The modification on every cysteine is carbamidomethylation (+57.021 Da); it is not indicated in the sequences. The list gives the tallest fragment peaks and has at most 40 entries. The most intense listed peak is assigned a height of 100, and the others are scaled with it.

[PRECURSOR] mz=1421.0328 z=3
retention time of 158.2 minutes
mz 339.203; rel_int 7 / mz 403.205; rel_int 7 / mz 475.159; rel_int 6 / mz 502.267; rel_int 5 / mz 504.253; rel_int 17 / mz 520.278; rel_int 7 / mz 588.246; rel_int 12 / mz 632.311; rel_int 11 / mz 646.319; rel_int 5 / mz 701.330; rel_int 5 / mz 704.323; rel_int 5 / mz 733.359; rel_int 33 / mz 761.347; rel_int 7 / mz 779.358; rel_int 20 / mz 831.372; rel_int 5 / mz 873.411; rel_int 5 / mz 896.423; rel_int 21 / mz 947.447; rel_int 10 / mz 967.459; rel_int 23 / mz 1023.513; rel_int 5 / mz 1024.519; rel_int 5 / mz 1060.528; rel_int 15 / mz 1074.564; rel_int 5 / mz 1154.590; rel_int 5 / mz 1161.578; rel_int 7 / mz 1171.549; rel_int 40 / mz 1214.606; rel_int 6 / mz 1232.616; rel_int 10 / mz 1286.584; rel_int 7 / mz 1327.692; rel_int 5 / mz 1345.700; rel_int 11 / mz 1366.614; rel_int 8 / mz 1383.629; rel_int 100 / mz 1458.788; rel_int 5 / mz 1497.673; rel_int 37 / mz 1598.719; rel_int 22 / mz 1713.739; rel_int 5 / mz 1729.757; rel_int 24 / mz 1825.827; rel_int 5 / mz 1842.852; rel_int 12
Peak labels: 339.20 (b4-H2O); 403.21 (y3); 475.16 (int. NNMD); 502.27 (b5-H2O); 504.25 (y4); 520.28 (b5); 632.31 (y5); 646.32 (b7-H2O); 733.36 (y6); 761.35 (b8-H2O); 779.36 (b8); 896.42 (y7); 947.45 (b10); 967.46 (y8); 1060.53 (b11); 1161.58 (b12); 1171.55 (y10); 1214.61 (b13-H2O); 1232.62 (b13); 1286.58 (y11); 1327.69 (b14-H2O); 1345.70 (b14); 1366.61 (y12-NH3); 1383.63 (y12); 1458.79 (b15); 1497.67 (y13); 1598.72 (y14); 1729.76 (y15); 1825.83 (y16-NH3); 1842.85 (y16)
Leading candidate: IATAYGSDPALTAILNNMDIFLLIMTNPDGFAYTQTNNR (0.99)
Chemical formula: C189H294N48O60S2
Matched intensity: 90%
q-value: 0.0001
Organism: Sparus aurata
Observed mass: 4260.077 Da
Order not shown by the fragments: I1-Y5, G6-D8, P9-A10, N16-L23, G30-F31, N37-R39

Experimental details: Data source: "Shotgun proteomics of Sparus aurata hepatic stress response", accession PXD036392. The biological material was derived from Sparus aurata. The sample: material: liver; trial: overcrowding; time: 54 days. Digestion: trypsin. Which instrument? Q Exactive.